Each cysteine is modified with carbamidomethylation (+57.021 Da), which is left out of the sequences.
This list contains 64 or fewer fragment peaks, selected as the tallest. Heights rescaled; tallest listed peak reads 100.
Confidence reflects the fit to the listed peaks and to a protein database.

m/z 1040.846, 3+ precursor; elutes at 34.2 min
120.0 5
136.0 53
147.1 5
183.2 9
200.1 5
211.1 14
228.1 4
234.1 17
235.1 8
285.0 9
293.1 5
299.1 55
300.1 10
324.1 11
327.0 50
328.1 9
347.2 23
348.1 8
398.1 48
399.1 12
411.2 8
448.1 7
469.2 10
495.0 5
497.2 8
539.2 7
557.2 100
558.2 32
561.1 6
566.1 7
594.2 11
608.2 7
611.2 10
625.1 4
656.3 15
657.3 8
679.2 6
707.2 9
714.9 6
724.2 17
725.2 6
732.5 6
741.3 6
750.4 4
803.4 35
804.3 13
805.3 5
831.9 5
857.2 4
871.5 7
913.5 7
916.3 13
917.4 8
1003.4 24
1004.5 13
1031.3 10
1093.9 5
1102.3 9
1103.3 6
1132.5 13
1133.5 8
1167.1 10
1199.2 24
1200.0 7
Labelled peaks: 147.1 (y1); 234.1 (y2); 347.2 (y3); 557.2 (y5); 656.3 (y6); 803.4 (y7); 1003.4 (y9); 1132.5 (y10); 741.3 (y13^2+); 1199.2 (y21^2+); 327.0 (b2); 398.1 (b3); 497.2 (b4); 611.2 (b5); 724.2 (b6); 411.2 (b7^2+); 913.5 (b16^2+); 539.2 (y5-18); 732.5 (y13-18^2+); 594.2 (b5-17); 707.2 (b6-17); 299.1 (a2); 469.2 (a4); 916.3 (b8-18 or y8); 120.0 (Imm-F); 136.0 (Imm-Y); 399.1 (b3 iso1); 558.2 (y5 iso1); 657.3 (y6 iso1); 725.2 (b6 iso1); 804.3 (y7 iso1); 1004.5 (y9 iso1); 1133.5 (y10 iso1)
Top candidate: YYAVNIPLRDGM(ox)DDDAYESIFVPIISK
Probability: 99%
Elemental formula: C142H214N32O45S; Monoisotopic mass: 3119.5162 Da; Explained intensity: 75%; Bond coverage: 16 of 26

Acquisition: The study covers Drosophila melanogaster and Homo sapiens. Recorded for this sample: strain: S2. Peptides were produced with trypsin as the protease. Acquisition was done on Orbitrap Fusion. Low-resolution MS/MS; allow 0.5 m/z on fragment masses.